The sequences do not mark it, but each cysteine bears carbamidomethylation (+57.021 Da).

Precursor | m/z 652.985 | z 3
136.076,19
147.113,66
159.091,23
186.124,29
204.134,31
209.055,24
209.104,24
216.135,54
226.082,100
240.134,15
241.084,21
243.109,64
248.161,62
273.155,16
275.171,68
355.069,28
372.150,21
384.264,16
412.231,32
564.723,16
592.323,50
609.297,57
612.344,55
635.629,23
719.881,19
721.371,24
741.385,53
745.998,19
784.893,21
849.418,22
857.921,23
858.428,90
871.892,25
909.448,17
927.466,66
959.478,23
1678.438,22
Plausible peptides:
#1 NQEEEKSGKWESLHAGK (prob. 0.99)
PTMs: none | Calculated mass: 1955.9337 Da | Bonds covered: 9 of 16 | Neutral mass: 1955.933 Da
Peak labels:
136.076,19 <?>
147.113,66 <y1>
159.091,23 <imm. W>
186.124,29 <y2-H2O>
204.134,31 <y2>
209.055,24 <?>
209.104,24 <int. HA>
216.135,54 <int. KS>
226.082,100 <b2-NH3>
240.134,15 <?>
241.084,21 <?>
243.109,64 <b2>
248.161,62 <?>
273.155,16 <int. KSG>
275.171,68 <y3>
355.069,28 <?>
372.150,21 <b3>
384.264,16 <?>
412.231,32 <y4>
564.723,16 <?>
592.323,50 <?>
609.297,57 <?>
612.344,55 <y6>
635.629,23 <?>
719.881,19 <y13-H2O++>
721.371,24 <?>
741.385,53 <y7>
745.998,19 <?>
784.893,21 <y14-NH3++>
849.418,22 <y15-NH3++>
857.921,23 <y15++>
858.428,90 <?>
871.892,25 <?>
909.448,17 <y8-H2O>
927.466,66 <y8>
959.478,23 <?>
1678.438,22 <?>

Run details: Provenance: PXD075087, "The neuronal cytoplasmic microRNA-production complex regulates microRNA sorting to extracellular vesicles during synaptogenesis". Species: Rattus norvegicus. Proteomics of TRBP immunoprecipitates from rat primary neurons at 7 days in vitro, to find TRBP-interacting RNA-binding proteins. The study links TRBP to microRNA sorting into extracellular vesicles. Only TRBP immunoprecipitation runs are shown here. Sample details: material: primary embryonic neurons; time: 7 days in vitro; treatment: TRBP antibody immunoprecipitation. Digestion: trypsin. Spectra were acquired on Q Exactive Plus.